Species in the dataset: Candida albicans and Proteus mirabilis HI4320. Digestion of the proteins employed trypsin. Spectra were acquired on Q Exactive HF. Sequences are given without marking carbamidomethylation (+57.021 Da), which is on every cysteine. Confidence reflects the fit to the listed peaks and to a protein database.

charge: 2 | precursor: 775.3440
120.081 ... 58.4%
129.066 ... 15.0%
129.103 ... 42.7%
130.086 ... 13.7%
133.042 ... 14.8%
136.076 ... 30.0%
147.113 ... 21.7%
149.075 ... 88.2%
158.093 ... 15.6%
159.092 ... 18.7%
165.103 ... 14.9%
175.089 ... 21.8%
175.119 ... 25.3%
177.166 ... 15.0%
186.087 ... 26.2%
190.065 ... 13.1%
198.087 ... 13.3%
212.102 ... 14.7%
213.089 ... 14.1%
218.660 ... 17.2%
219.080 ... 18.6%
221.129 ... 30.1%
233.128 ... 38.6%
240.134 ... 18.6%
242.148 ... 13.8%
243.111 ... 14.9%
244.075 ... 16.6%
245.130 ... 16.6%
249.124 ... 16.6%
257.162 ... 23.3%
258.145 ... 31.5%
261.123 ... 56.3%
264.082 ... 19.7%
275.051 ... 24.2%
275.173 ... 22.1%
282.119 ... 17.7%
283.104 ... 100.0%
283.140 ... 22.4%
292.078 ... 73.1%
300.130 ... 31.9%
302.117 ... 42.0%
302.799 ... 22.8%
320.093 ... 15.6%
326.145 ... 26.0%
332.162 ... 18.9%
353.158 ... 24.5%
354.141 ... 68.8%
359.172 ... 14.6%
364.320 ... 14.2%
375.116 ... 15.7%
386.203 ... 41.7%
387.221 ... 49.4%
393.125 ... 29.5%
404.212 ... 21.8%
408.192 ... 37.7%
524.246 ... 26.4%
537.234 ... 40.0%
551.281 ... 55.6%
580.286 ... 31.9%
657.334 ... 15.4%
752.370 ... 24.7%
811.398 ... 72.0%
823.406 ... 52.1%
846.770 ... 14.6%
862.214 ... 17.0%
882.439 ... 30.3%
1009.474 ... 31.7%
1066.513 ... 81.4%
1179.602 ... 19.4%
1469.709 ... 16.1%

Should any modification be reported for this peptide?
No reportable modification.

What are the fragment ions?
* 120.081 = imm(F)
* 129.103 = y1-H2O
* 130.086 = y1-NH3
* 133.042 = imm(C(cam))
* 136.076 = imm(Y)
* 147.113 = y1
* 257.162 = y2-H2O
* 258.145 = y2-NH3
* 264.082 = a2
* 275.173 = y2
* 292.078 = b2
* 332.162 = int. APY
* 375.116 = b3-H2O
* 386.203 = y3-H2O
* 393.125 = b3
* 404.212 = y3
* 408.192 = int. PYF
* 537.234 = int. PYFE
* 551.281 = y4
* 811.398 = y6
* 882.439 = y7

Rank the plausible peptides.
#1 MCTFQAPYFEQK | confident, 99%

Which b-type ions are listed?
b2 and b3.